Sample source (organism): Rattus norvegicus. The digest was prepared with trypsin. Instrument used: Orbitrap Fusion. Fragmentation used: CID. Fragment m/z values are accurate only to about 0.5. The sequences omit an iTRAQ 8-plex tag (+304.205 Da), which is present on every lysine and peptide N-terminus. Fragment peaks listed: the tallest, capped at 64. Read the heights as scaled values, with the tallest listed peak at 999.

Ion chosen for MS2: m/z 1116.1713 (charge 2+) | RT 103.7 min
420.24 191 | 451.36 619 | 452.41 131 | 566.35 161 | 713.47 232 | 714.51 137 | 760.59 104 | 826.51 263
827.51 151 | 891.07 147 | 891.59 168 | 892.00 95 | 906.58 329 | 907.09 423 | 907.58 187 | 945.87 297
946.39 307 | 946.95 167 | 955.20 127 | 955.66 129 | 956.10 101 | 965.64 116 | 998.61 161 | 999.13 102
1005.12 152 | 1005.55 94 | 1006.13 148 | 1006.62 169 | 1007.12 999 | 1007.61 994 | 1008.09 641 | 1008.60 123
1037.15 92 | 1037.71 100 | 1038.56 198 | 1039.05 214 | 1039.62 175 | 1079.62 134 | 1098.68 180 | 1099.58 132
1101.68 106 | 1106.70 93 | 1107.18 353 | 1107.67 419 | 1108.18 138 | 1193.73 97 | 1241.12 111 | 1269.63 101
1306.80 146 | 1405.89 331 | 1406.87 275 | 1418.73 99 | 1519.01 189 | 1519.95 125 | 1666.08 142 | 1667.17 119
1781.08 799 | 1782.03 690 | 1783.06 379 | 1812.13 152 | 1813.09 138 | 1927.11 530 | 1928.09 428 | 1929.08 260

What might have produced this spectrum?
DKLNNLVLFDK (confidence 99%)

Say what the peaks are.
b1 420.24 | y1 451.36 | y1 M+1 452.41 | y2 566.35 | y3 713.47 | y3 M+1 714.51 | y4 826.51 | y4 M+1 827.51 | b10^2 891.07 | y10^2 906.58 | b3 965.64 | y6 1038.56 | b4 1079.62 | p-H2O^2 1107.67 | b5 1193.73 | b6 1306.80 | b7 1405.89 | b7 M+1 1406.87 | b8 1519.01 | b8 M+1 1519.95 | b9 1666.08 | b9 M+1 1667.17 | b10 1781.08 | b10 M+1 1782.03 | y10 1812.13 | y10 M+1 1813.09

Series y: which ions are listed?
y1, y2, y3, y4, y6 and y10.

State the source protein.
Small ribosomal subunit protein eS25 (Rps25, P62853), residues 42 to 52; the same sequence is also encoded elsewhere (other genes: 2).

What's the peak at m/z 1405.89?
Ion: b7. m/z: 1405.89. Corresponds to the first 7 residues (DKLNNLV), charge 1+.